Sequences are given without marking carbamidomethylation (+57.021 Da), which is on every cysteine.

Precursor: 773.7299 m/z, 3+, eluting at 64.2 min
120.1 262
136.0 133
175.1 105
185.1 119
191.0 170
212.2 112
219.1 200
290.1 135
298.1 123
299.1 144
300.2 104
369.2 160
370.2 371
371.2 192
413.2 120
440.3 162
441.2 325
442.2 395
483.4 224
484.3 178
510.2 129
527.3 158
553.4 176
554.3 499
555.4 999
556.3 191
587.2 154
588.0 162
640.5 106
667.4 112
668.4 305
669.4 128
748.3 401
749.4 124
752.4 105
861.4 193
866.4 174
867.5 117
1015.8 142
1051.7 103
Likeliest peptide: none found

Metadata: Sample source (organism): Saccharomyces cerevisiae. The sample: material: chromatin fraction. Enzyme: trypsin. The mass spectrometer used was Orbitrap Fusion, with HCD as the fragmentation method. Low-resolution MS/MS; allow 0.5 m/z on fragment masses.